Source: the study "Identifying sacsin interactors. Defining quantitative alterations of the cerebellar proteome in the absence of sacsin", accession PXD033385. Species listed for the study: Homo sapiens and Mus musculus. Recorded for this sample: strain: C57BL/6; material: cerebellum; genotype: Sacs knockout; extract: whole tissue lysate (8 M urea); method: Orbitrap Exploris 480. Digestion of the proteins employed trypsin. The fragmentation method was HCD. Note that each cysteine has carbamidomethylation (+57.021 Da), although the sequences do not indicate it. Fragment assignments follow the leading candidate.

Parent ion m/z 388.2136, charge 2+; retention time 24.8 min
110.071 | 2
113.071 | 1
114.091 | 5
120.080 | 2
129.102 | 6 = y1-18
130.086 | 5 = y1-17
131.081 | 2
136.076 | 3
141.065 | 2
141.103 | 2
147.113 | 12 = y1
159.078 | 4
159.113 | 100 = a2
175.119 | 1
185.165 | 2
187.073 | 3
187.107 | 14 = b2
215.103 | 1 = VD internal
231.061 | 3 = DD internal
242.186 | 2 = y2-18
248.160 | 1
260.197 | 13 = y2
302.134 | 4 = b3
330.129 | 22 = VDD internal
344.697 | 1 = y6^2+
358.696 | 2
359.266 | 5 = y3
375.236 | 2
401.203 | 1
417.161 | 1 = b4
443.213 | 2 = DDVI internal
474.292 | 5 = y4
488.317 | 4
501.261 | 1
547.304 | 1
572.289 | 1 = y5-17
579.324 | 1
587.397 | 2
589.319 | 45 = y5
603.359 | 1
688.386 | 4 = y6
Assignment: SVDDVIK
Match confidence: 0.99
Mods: none
Calculated monoisotopic mass: 774.4123 Da
Mass error: +0.4 ppm
Explained intensity: 84%
Cleavages seen: 6 of 6
Neutral mass: 774.413 Da
Stretches of unproven order: none